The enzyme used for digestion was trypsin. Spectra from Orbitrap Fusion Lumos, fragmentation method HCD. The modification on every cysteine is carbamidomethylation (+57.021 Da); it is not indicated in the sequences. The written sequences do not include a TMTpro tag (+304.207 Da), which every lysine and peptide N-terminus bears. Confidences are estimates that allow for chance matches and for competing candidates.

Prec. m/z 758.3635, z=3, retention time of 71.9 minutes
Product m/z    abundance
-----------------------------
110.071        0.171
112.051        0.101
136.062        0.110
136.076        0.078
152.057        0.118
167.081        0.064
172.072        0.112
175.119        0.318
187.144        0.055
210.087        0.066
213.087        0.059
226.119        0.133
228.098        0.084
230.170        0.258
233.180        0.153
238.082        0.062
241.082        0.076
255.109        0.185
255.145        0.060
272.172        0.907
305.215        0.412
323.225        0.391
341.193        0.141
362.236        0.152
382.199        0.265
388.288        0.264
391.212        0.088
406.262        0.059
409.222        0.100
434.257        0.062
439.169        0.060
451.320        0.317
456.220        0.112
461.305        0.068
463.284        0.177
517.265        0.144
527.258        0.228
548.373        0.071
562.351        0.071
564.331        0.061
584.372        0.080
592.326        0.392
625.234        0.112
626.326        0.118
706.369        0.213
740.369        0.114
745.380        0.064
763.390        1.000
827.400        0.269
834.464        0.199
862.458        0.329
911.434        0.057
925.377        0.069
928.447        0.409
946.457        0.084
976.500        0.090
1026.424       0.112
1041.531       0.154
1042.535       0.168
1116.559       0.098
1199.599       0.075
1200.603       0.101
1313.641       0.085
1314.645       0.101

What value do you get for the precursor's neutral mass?
Take the m/z, subtract 1.00728, multiply what remains by 3, and you get 2272.069 Da.

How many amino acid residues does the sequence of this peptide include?
It has 19 residues.

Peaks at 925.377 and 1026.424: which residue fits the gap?
Delta = 101.047; match: threonine (T) (residue mass 101.048).

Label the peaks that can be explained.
[(175.119, "y1"), (272.172, "y2"), (439.169, "y3"), (625.234, "y5"), (925.377, "y8"), (1026.424, "y9"), (362.236, "b1"), (463.284, "b2"), (592.326, "b3"), (706.369, "b4"), (763.390, "b5"), (862.458, "b6"), (976.500, "b7"), (255.145, "y2-NH3"), (341.193, "y3-H3PO4"), (456.220, "y4-H3PO4"), (527.258, "y5-H3PO4"), (626.326, "y6-H3PO4"), (740.369, "y7-H3PO4"), (827.400, "y8-H3PO4"), (928.447, "y9-H3PO4"), (1041.531, "y10-H3PO4"), (1199.599, "y12-H3PO4"), (1313.641, "y13-H3PO4"), (745.380, "b5-H2O"), (1116.559, "b9-H2O"), (564.331, "a3"), (834.464, "a6"), (172.072, "NG internal"), (305.215, "tag ion"), (1042.535, "y10-H3PO4 iso1"), (1200.603, "y12-H3PO4 iso1"), (1314.645, "y13-H3PO4 iso1")]

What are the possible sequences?
GTENGVNGTLTSNVADS[Phospho]PR (high, 99%)

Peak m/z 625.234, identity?
m/z 625.234 = y5; the last 5 residues (ADSPR), charge 1+.

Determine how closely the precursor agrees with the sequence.
From the calculated m/z, 758.3625, an error of +1.3 ppm follows.